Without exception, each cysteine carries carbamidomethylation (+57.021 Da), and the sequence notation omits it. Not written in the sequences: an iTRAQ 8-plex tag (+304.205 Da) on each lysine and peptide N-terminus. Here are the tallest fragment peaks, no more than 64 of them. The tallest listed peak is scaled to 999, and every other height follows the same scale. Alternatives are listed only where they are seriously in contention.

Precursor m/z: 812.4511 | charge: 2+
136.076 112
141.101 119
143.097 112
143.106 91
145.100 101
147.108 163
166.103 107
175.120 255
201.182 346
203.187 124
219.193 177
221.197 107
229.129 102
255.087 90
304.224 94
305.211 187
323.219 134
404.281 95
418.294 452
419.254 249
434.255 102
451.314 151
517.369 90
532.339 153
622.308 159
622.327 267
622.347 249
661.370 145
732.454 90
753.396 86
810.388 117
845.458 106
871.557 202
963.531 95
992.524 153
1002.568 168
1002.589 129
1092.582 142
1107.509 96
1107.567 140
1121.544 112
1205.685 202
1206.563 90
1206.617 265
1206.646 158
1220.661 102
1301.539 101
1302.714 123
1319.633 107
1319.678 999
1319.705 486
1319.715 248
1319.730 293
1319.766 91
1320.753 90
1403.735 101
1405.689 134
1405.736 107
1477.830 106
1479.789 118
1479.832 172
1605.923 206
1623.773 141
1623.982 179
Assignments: 175.120 y1+; 622.327 y5+; 963.531 y8+; 1092.582 y9+; 419.254 b1+; 532.339 b2+; 661.370 b3+; 1002.568 b6+; 136.076 imm. Y; 305.211 whole tag
Rank 1: NLELLDLGYNR
Est. probability: 90%
PTMs: only the fixed ones
Molecular formula: C65[13C]7H118N19[15N]O22
Monoisotopic mass: 1622.8935 Da
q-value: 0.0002
From protein: LRRNT domain-containing protein (LRRTM3, A0ABI7Z3D7)
Taxon: Felis catus
Observed mass: 1622.888 Da
Residues whose order the peaks leave open: L4-D6, L7-N10

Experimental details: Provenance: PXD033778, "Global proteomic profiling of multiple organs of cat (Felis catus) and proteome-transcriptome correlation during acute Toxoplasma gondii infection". Biological source: Felis catus. The sample: time: 7 days post-infection. The protease here was trypsin. MS/MS acquired on TripleTOF 5600.